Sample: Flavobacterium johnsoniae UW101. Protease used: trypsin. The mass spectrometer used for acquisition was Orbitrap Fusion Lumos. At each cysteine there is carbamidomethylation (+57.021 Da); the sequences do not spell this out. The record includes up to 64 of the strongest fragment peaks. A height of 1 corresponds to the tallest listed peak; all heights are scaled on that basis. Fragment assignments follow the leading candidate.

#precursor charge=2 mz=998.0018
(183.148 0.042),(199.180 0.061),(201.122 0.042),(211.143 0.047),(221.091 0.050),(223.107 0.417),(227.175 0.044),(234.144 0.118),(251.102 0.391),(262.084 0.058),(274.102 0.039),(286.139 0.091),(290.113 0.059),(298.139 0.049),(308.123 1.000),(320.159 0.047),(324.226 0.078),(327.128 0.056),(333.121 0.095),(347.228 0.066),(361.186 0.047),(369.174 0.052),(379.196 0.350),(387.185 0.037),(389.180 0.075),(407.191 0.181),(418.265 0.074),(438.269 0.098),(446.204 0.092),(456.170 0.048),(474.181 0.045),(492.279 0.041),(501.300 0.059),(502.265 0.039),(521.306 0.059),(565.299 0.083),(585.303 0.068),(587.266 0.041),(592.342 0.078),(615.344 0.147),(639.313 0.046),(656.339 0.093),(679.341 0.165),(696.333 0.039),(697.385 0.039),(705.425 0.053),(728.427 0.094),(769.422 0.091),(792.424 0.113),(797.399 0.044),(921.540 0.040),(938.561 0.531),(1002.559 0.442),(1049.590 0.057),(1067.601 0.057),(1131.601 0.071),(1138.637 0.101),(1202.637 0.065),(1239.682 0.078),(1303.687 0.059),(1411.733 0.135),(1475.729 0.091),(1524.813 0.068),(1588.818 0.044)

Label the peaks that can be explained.
m/z 234.14: y2
m/z 347.23: y3
m/z 418.27: y4
m/z 565.30: y5
m/z 679.34: y6
m/z 792.42: y7
m/z 1002.56: y9
m/z 1131.60: y10
m/z 1202.64: y11
m/z 1303.69: y12
m/z 1475.73: y14
m/z 1588.82: y15
m/z 251.10: b2
m/z 308.12: b3
m/z 407.19: b4
m/z 501.30: y5-CH4SO
m/z 615.34: y6-CH4SO
m/z 728.43: y7-CH4SO
m/z 938.56: y9-CH4SO
m/z 1067.60: y10-CH4SO
m/z 1138.64: y11-CH4SO
m/z 1239.68: y12-CH4SO
m/z 1411.73: y14-CH4SO
m/z 1524.81: y15-CH4SO
m/z 290.11: b3-H2O
m/z 389.18: b4-H2O
m/z 502.27: b5-H2O
m/z 223.11: a2
m/z 379.20: a4
m/z 183.15: internal-PL-CO
m/z 199.18: internal-LL-CO
m/z 201.12: internal-IS
m/z 211.14: internal-PL
m/z 221.09: internal-YG
m/z 227.18: internal-LL
m/z 262.08: internal-NM[Oxidation]
m/z 274.10: internal-GDT
m/z 286.14: internal-LGD
m/z 298.14: internal-AEP
m/z 320.16: internal-YGV
m/z 324.23: internal-PLL
m/z 333.12: internal-NM[Oxidation]A
m/z 387.19: internal-LGDT
m/z 438.27: internal-PLLN
m/z 446.20: internal-LNM[Oxidation]A
m/z 585.30: internal-PLLNM[Oxidation]
m/z 656.34: internal-PLLNM[Oxidation]A

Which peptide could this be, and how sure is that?
SYGVLGDTAEPLLNM[Oxidation]AISK
Probability: 99%

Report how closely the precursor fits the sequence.
The computed m/z is 998.0088; the error is therefore -7.0 ppm.

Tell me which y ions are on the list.
y2, y3, y4, y5, y6, y7, y9, y10, y11, y12, y14 and y15.

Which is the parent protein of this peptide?
Peptidase S41, subfamily S41A unassigned peptidases (Fjoh_0093, A5FNT1), residues 425 to 443.

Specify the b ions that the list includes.
b2, b3 and b4.